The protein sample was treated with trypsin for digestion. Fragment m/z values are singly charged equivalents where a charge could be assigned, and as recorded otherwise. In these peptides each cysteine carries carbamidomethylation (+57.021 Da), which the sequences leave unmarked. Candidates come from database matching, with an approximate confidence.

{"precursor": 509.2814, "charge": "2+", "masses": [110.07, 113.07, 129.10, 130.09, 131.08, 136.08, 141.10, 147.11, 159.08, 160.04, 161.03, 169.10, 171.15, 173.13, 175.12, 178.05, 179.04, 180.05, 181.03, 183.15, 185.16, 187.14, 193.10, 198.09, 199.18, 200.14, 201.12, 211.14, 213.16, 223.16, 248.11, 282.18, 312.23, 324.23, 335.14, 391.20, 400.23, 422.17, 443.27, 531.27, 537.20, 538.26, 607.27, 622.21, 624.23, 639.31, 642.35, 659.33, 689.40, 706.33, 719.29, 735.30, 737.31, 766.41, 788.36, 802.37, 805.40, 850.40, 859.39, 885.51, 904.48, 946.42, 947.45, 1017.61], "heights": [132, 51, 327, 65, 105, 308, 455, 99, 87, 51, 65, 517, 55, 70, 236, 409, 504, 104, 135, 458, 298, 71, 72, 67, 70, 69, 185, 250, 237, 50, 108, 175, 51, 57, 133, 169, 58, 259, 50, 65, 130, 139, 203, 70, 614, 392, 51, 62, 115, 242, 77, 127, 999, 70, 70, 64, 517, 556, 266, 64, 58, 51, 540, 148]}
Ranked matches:
- IVVVTDSER	0.99
Modifications: none; Formula: C43H76N12O16; Precursor error: -1.9 ppm; Matched intensity: 16%; Bonds covered: 6 of 8; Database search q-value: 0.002; Order taken from the database: T5-D6, S7-E8
Fragment ions:
ion	m/z
y1	175.12
y3	391.20
y5	607.27
y6	706.33
y7	805.40
y8	904.48
b2	213.16
b3	312.23
a2	185.16